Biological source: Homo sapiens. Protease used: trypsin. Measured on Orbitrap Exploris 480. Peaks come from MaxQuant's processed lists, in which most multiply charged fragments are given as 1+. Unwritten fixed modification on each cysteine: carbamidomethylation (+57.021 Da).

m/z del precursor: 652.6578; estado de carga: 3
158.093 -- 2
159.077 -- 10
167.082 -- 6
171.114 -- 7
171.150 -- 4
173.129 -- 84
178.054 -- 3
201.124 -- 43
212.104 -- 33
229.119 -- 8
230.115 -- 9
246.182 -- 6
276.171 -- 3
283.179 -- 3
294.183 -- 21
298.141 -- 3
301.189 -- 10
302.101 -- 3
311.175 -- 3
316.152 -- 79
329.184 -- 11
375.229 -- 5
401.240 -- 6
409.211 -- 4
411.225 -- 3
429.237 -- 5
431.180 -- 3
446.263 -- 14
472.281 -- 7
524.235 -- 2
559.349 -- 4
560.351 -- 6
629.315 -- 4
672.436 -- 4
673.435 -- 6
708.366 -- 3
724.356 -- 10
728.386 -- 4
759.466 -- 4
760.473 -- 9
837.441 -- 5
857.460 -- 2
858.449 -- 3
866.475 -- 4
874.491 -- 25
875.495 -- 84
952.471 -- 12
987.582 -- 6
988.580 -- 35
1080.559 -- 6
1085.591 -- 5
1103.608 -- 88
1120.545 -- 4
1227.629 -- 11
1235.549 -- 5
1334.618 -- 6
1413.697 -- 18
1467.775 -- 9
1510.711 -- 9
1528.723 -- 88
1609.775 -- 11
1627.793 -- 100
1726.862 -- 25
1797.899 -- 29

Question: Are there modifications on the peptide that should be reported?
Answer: Yes. To report: deamidation on N6.

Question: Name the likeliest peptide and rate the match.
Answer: GTAVVN(deam)GEFKDLSLDDFK [high, 85%]

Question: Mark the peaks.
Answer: 159.08 [b2], 171.11 [AV internal], 173.13 [LS-CO internal], 201.12 [LS internal], 212.10 [b3-H2O], 229.12 [DL internal], 230.12 [b3], 276.17 [y2-H2O], 294.18 [y2], 298.14 [DLS-H2O internal], 301.19 [a4], 302.10 [N(deam)GE internal], 311.18 [b4-H2O], 316.15 [DLS internal], 329.18 [b4], 409.21 [y3], 429.24 [DLSL internal], 431.18 [SLDD internal], 524.24 [y4], 708.37 [b14-NH3++], 724.36 [y6], 837.44 [y7], 952.47 [y8], 1080.56 [y9], 1227.63 [y10], 1413.70 [y12], 1510.71 [y13-H2O], 1528.72 [y13], 1609.78 [y14-H2O], 1627.79 [y14], 1726.86 [y15], 1797.90 [y16]

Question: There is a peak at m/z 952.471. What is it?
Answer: m/z 952.471 is assigned as y8, that is, the last 8 residues (DLSLDDFK), charge 1+.